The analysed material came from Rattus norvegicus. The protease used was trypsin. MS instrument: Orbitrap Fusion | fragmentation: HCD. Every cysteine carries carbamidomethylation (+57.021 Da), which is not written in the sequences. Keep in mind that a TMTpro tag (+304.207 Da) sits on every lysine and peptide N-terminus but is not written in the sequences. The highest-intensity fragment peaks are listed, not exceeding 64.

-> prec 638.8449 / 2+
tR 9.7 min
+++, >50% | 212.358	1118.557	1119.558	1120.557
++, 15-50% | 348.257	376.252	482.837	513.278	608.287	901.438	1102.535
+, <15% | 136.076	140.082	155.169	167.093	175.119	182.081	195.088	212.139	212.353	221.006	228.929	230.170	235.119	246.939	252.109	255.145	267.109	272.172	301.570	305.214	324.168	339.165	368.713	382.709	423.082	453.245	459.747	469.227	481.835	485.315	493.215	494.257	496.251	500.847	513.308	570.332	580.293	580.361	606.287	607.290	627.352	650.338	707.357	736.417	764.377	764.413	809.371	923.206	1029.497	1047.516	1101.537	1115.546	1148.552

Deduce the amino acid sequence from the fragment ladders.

The precursor is at m/z 638.8449, its charge is 2+, and its neutral mass is 1275.675 Da.

Reading from the C-terminal end, the y series starts at water plus a proton (19.018):
y1 175.119: +156.101 = R
y2 272.172: +97.053 = P
y 513.278: +241.106 = a gap, left open
y 650.338: +137.060 = H
y 707.357: +57.019 = G
y 764.377: +57.020 = G
y 901.438: +137.061 = H
The last y ion falls 375.24 short of MH+, which corresponds to A with the terminal +304.21

b ladder from the N-terminus, baseline proton = 1.007:
b1 376.252: +375.245 = A with the terminal +304.21
b2 513.308: +137.056 = H
b3 570.332: +57.024 = G
b4 627.352: +57.020 = G
b5 764.413: +137.061 = H

Partial sequence: AHGGH[241.106]PR.

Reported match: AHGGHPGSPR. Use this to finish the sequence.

- PGS: calculated 241.106, observed 241.106
Total: 1275.676 Da calculated, 1275.675 Da from the precursor.

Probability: 0.99
Ions assigned: y1 = 175.119; HGG internal = 252.109; y2-NH3 = 255.145; y2 = 272.172; cleaved tag = 305.214; PGSP internal = 339.165; a1 = 348.257; b1 = 376.252; b5^2 = 382.709; b7^2 = 459.747; a2 = 485.315; b8-H2O^2 = 494.257; y5-NH3 = 496.251; y5 = 513.278; b2 = 513.308; b3 = 570.332; b4 = 627.352; y6 = 650.338; y7 = 707.357; a5 = 736.417; y8 = 764.377; b5 = 764.413; y9 = 901.438